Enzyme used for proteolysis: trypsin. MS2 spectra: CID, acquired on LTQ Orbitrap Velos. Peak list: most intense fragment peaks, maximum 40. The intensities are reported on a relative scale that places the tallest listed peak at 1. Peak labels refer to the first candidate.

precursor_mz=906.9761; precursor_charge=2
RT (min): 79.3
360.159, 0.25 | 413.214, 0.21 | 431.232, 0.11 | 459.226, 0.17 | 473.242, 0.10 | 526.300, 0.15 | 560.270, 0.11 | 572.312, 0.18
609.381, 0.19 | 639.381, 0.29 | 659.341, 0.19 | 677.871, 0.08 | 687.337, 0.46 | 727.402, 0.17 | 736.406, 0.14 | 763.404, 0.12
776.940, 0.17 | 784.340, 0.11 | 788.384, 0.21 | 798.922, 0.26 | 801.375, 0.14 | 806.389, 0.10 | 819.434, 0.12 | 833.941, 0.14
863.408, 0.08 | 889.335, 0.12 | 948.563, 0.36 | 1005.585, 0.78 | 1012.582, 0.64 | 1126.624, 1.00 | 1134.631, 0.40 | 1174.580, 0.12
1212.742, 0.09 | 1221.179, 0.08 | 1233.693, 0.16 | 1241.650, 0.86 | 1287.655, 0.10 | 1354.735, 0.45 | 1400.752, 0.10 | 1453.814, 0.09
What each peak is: [(413.214, "y3 +HEK"), (526.300, "y4 +I"), (639.381, "y5 +L"), (1012.582, "y8 +PYI"), (1126.624, "y9 +N"), (1241.650, "y10 +D"), (1354.735, "y11 +L"), (677.871, "y11++"), (1453.814, "y12 +V"), (727.402, "y12++"), (776.940, "y13++ +V"), (360.159, "b3 +MEV"), (459.226, "b4 +V"), (572.312, "b5 +L"), (687.337, "b6 +D"), (801.375, "b7 +N"), (1174.580, "b10 +PYI"), (1287.655, "b11 +L"), (1400.752, "b12 +I"), (431.232, "a4"), (659.341, "a6")]
Putative peptide: MEVVLDNPYILIHEK - 99%
Chemical formula: C83H133N19O24S
Calculated monoisotopic mass: 1811.9492 Da
Mass error: -6.3 ppm
Residues whose order the peaks leave open: M1-E2, P8-I10, H13-K15